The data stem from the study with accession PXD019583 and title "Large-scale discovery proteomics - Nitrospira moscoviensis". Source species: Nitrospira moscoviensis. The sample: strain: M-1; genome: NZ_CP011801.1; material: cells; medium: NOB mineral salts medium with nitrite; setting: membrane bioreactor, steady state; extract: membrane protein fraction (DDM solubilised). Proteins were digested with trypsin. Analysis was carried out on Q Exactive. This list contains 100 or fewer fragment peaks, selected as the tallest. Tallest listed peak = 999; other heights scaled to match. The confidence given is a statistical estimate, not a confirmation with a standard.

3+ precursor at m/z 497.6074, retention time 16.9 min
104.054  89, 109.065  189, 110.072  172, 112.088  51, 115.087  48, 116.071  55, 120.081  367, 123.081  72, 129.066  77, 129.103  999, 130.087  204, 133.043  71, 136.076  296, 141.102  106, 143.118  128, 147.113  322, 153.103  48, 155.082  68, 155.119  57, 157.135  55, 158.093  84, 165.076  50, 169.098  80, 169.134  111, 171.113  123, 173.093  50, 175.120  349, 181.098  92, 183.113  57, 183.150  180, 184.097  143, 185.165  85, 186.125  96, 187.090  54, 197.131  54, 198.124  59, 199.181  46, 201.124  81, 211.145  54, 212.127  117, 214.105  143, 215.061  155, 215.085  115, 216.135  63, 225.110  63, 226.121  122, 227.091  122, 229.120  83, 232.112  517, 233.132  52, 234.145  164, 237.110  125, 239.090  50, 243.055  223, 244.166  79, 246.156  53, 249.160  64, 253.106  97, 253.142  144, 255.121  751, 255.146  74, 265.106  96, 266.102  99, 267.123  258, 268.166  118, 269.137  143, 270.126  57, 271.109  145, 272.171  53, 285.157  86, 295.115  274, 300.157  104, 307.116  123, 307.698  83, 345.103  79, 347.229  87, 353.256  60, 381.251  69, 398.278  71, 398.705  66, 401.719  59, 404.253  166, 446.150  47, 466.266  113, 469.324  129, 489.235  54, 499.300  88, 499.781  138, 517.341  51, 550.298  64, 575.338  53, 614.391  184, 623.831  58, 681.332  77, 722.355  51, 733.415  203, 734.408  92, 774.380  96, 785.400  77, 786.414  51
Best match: M[Oxidation]PYINKNPIGLSK (very likely)
Elemental formula: C67H111N17O19S | Monoisotopic mass: 1489.7963 Da | Bond coverage: 6 of 12 | Taxon: Nitrospira moscoviensis | Order not shown by the fragments: M1-N7
Labelled peaks:
147.113: y1
234.145: y2
347.229: y3
404.253: y4
517.341: y5
614.391: y6
307.698: y6^2
129.103: y1-18
130.087: y1-17
216.135: y2-18
181.098: b2-64
104.054: imm M
136.076: imm Y